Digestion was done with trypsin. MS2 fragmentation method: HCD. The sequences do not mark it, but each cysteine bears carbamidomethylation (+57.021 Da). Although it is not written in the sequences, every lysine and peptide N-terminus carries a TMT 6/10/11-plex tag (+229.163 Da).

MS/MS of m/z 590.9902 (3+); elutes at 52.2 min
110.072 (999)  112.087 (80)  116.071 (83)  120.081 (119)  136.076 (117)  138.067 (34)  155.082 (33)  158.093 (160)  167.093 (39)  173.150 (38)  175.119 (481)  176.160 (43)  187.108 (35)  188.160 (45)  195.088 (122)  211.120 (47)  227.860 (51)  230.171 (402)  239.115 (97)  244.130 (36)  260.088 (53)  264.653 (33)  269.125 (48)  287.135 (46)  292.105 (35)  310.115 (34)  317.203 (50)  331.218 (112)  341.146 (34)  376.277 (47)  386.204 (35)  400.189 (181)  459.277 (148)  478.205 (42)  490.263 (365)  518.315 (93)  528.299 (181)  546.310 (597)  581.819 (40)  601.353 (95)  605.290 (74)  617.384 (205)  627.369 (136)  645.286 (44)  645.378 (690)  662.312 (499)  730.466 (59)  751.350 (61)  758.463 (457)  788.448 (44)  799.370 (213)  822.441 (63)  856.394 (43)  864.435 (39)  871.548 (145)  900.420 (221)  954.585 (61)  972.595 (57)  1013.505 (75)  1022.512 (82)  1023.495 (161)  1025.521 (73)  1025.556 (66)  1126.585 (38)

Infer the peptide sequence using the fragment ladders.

Neutral mass 1769.949 Da (precursor m/z 590.9902, 3+).

For the y series, read from the C-terminus and start from water plus a proton (19.018):
y1 175.119: +156.101 = R
y? 490.263: +315.144 = a gap (residues unknown)
y? 605.290: +115.027 = D
y? 662.312: +57.022 = G
y? 799.370: +137.058 = H
y? 900.420: +101.050 = T
y? 1013.505: +113.085 = L/I
y? 1126.585: +113.080 = L/I
Beyond the last y ion, up to the whole peptide (MH+): 644.37 = a gap (residues unknown)

b-ion series, N-terminus onward, starting at 1.007 (a proton):
b1 331.218: +330.211 = T with the terminal +229.16
b2 459.277: +128.059 = Q
b3 546.310: +87.033 = S
b4 645.378: +99.068 = V
b5 758.463: +113.085 = L/I
b6 871.548: +113.085 = L/I
b7 972.595: +101.047 = T

Result: TQSVLLTHGD[315.144 Da]R, incomplete where a mass is shown. Each L may be isoleucine.

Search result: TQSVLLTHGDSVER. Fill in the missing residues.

315.144 Da is SVE, whose residues add up to 315.143.
The whole peptide comes to 1769.947 Da, against 1769.949 measured.

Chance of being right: 99%
Fragment matches:
175.119 → y1
490.263 → y4
605.290 → y5
662.312 → y6
799.370 → y7
400.189 → y7 2+
900.420 → y8
1013.505 → y9
1126.585 → y10
331.218 → b1
459.277 → b2
546.310 → b3
645.378 → b4
758.463 → b5
871.548 → b6
972.595 → b7
158.093 → y1-NH3
287.135 → y2-NH3
386.204 → y3-NH3
645.286 → y6-NH3
528.299 → b3-H2O
627.369 → b4-H2O
954.585 → b7-H2O
518.315 → a3
617.384 → a4
730.466 → a5
167.093 → internal-HG-CO
187.108 → internal-SV
195.088 → internal-HG
211.120 → internal-TH-CO
239.115 → internal-TH
260.088 → internal-GDS
310.115 → internal-HGD
110.072 → Imm-H
112.087 → Imm-R-NH3
230.171 → intact tag